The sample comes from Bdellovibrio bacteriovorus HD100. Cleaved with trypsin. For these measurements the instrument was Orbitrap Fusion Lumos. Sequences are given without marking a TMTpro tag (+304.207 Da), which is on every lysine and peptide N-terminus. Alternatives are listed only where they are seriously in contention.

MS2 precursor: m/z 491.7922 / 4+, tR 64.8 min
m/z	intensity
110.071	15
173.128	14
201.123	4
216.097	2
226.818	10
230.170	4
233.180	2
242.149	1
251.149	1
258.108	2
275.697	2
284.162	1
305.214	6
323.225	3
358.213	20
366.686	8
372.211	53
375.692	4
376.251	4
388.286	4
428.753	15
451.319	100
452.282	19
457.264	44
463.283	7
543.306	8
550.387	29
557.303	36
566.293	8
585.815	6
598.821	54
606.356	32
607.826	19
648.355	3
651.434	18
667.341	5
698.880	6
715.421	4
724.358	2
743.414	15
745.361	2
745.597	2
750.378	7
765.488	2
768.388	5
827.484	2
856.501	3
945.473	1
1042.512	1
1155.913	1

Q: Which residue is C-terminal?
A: Lysine, K.

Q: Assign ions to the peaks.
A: 451.319 is y1, 550.387 is y2, 275.697 is y2^2+, 651.434 is y3, 452.282 is b1, 606.356 is b3, 743.414 is b4, 372.211 is b4^2+, 856.501 is b5, 428.753 is b5^2+, 457.264 is b6^2+, 557.303 is b8^2+, 607.826 is b9^2+, 598.821 is b9-H2O^2+, 648.355 is b10-H2O^2+, 698.880 is b11-H2O^2+, 715.421 is a4, 173.128 is TV-CO internal, 201.123 is TV internal, 242.149 is LGA internal, 251.149 is HL internal, 258.108 is GAE internal, 110.071 is imm. H, 305.214 is cleaved tag

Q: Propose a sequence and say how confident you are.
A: FPGHLGAETVTVK
Confidence in the match: 0.99

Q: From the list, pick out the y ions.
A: y1, y2 and y3.